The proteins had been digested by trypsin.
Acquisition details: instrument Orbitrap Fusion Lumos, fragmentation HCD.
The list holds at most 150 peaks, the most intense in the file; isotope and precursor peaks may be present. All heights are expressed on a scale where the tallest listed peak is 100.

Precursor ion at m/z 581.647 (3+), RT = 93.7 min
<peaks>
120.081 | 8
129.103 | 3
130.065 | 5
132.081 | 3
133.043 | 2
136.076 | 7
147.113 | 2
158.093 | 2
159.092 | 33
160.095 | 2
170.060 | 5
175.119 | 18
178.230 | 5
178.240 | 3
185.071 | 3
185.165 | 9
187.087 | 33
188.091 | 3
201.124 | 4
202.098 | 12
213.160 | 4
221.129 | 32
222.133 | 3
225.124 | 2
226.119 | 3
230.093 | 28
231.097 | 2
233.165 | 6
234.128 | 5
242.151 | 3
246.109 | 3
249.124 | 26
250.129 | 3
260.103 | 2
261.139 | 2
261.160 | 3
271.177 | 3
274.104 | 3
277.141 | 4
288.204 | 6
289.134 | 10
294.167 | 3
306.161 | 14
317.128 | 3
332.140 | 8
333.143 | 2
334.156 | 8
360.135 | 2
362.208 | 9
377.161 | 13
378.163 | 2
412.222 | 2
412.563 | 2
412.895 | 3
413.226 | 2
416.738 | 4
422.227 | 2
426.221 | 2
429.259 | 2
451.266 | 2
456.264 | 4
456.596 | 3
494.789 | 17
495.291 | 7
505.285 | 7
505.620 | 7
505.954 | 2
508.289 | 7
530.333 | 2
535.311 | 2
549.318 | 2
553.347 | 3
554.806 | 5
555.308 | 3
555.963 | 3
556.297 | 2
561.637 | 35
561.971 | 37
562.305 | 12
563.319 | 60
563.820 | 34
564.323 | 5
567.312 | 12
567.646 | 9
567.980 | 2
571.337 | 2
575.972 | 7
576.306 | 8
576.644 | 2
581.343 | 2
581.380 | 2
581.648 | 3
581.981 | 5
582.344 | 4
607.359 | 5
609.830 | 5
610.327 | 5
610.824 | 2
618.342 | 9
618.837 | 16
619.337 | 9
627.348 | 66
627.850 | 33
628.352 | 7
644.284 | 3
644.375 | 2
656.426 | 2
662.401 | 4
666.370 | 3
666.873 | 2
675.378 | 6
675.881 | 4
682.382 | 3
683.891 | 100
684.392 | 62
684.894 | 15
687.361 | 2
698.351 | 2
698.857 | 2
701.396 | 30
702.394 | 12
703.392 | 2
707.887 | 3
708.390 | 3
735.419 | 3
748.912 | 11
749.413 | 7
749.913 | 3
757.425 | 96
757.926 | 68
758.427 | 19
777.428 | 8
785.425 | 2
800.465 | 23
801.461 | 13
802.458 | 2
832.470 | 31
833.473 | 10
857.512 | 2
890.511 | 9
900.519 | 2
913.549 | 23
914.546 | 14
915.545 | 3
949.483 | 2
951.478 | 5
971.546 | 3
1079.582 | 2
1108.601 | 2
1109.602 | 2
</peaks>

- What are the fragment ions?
  175.119 y1 +R | 288.204 y2 +I | 451.266 y3 +Y | 508.289 y4 +G | 607.359 y5 +V | 735.419 y6 +Q | 832.470 y7 +P | 416.738 y7^2 | 494.789 y8^2 +R | 563.319 y9^2 +H | 627.348 y10^2 +Q | 683.891 y11^2 +L | 456.264 y11^3 | 757.425 y12^2 +F | 505.285 y12^3 | 230.093 b1 +(carb)-W | 377.161 b2 +F | 158.093 y1-NH3 | 271.177 y2-NH3 | 971.546 y8-NH3 | 1108.601 y9-NH3 | 554.806 y9-NH3^2 | 618.837 y10-NH3^2 | 675.378 y11-NH3^2 | 748.912 y12-NH3^2 | 202.098 a1 | 575.972 p-NH3^3 | 581.648 p^3 | 226.119 internal PQ | 233.165 internal FL-CO | 242.151 internal LQ | 261.160 internal FL | 294.167 internal HR | 422.227 internal QHR | 535.311 internal LQHR | 120.081 immonium F | 136.076 immonium Y | 159.092 immonium W | 160.095 immonium W+i | 231.097 b1+i | 378.163 b2+i | 456.596 y11^3+i | 495.291 y8^2+i | 505.620 y12^3+i | 505.954 y12^3+2i | 555.308 y9-NH3^2+i | 563.820 y9^2+i | 564.323 y9^2+2i | 576.306 p-NH3^3+i | 576.644 p-NH3^3+2i | 581.981 p^3+i | 619.337 y10-NH3^2+i | 627.850 y10^2+i | 628.352 y10^2+2i | 675.881 y11-NH3^2+i | 684.392 y11^2+i | 684.894 y11^2+2i | 749.413 y12-NH3^2+i | 749.913 y12-NH3^2+2i | 757.926 y12^2+i | 758.427 y12^2+2i | 833.473 y7+i | 1109.602 y9-NH3+i

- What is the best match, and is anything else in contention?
  (carb)-WFLQHRPQVGYIR (85%)